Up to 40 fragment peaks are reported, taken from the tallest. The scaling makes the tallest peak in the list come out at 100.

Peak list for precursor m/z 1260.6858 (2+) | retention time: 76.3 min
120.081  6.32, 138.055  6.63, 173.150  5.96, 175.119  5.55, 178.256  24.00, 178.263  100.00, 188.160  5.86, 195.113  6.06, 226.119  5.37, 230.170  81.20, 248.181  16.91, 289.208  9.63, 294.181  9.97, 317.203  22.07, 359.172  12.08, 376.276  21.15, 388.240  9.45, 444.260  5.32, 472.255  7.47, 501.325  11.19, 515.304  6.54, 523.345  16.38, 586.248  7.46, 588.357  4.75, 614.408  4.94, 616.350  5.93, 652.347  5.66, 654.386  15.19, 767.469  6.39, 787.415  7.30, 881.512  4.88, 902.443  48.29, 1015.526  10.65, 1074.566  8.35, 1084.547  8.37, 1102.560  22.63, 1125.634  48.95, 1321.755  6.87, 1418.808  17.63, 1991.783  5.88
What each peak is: y1 +K[TMT6plex] at 376.276, y2 +F at 523.345, y3 +M at 654.386, y4 +L at 767.469, y5 +N at 881.512, y7 +PF at 1125.634, y9 +PV at 1321.755, y10 +P at 1418.808, b1 +[TMT6plex]-S at 317.203, b3 +PT at 515.304, b4 +T at 616.350, b6 +GN at 787.415, b7 +D at 902.443, b8 +L at 1015.526, b9 +S at 1102.560, b9-18 at 1084.547, a1 at 289.208, a4 at 588.357, a9 at 1074.566, int PP at 195.113, int PPV at 294.181, int PFN at 359.172, int PFNL at 472.255, int PTTGND at 586.248, int PPVPFN at 652.347, Imm-F at 120.081, tag ion at 230.170
Best match: [TMT6plex]-SPTTGNDLSPPVPFNLMFK[TMT6plex] - near certain
Modifications: a TMT 6/10/11-plex tag on the N-terminus and a TMT 6/10/11-plex tag on K19 | Molecular formula: C110[13C]8H184N24[15N]2O32S | Error: +2.8 ppm | Matched intensity: 67% | Bonds covered: 14 of 18 | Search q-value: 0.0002 | Order not fixed by the main ion series: P2-T3, G5-N6, P11-V12, P13-F14

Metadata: Sample species: Cricetulus griseus. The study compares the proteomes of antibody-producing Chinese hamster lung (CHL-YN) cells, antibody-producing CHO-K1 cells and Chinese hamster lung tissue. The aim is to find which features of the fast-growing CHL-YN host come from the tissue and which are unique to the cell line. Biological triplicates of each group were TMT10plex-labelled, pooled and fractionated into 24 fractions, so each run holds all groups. Conditions of this sample: tmt channels: CHO-K1-IgG cells, CHL-YN-IgG cells, lung tissue (triplicates); fraction: 24. Enzymatic digestion was performed using trypsin. The peptide ions were fragmented by HCD; the mass spectrometer was Orbitrap Fusion Lumos.